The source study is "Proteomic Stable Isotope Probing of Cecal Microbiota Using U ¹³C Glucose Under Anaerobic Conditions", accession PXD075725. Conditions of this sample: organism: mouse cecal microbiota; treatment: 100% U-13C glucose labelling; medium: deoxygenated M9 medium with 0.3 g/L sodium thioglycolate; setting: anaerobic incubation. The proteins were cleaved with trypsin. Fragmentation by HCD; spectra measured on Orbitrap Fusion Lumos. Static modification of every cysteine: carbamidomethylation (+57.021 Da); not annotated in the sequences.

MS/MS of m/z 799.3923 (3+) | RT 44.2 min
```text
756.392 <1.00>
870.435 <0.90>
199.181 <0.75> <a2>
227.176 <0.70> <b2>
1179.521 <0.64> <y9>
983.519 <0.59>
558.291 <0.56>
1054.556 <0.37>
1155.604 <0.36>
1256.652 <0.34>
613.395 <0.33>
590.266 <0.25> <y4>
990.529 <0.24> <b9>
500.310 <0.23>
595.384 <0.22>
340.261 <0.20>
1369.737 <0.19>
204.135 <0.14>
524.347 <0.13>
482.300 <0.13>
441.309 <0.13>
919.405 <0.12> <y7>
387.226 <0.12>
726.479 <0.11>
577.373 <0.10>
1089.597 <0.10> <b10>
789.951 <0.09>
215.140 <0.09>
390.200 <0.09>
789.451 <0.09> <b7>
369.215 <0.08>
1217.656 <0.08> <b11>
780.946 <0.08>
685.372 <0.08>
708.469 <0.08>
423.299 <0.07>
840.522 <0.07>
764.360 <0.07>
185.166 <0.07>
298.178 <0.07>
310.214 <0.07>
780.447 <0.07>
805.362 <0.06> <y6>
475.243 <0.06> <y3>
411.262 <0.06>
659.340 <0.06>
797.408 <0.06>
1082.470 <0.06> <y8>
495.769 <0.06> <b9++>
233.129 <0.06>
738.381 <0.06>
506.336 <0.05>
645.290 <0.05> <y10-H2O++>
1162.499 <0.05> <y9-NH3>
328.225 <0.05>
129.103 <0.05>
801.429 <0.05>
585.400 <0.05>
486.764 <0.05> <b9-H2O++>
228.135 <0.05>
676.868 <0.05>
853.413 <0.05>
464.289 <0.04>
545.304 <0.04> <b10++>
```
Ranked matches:
1. LIVKYDGSNVQPYNTNDWNR - 0.99
Modified residues: none
Chemical formula: C106H158N30O34
Matched intensity: 30%
Bonds covered: 10 of 19
Probably mixed in: LILTTAINPTPAGEGK [z=2] - y2 204.135, b3 340.261, y4 390.200, b4 441.309, y6 558.291, b6 613.395, y7 659.340, b7 726.479, y8 756.392, b8 840.522, y9 870.435, y10 983.519, y11 1054.556, y12 1155.604, y13 1256.652, y14 1369.737